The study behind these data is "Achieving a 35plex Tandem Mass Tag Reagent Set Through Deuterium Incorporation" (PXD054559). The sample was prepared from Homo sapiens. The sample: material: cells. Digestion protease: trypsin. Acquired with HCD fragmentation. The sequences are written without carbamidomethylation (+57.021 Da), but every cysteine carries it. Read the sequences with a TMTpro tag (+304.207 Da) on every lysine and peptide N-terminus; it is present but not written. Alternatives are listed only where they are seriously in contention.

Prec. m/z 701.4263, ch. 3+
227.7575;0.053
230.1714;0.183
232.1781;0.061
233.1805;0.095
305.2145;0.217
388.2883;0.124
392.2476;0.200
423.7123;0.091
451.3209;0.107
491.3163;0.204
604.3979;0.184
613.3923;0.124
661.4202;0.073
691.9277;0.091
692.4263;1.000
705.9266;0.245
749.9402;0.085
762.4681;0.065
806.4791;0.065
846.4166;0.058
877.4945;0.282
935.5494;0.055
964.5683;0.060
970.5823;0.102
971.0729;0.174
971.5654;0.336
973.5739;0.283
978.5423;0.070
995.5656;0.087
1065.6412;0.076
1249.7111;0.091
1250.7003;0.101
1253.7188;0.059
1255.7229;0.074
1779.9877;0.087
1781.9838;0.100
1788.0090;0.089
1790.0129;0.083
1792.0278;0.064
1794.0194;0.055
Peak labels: 305.2145 is tag ion, 392.2476 is b(1), 451.3209 is y(1), 491.3163 is b(2), 604.3979 is b(3), 613.3923 is y(6)++, 661.4202 is b(4), 692.4263 is y(4), 705.9266 is b(8)++, 749.9402 is y(9)++, 762.4681 is b(5), 806.4791 is y(10)++, 877.4945 is b(6), 978.5423 is b(7)
Best candidate: SVLGTDTKPGSK
Match confidence: secure, 99%
Mods: only the fixed ones
Formula: C74[13C]21H163N17[15N]6O28
Theoretical neutral mass: 2101.2565 Da
Precursor mass error: +0.3 ppm
Matched intensity: 52%
Bonds covered: 9 of 11
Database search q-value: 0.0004
Stretches of unproven order: P9-S11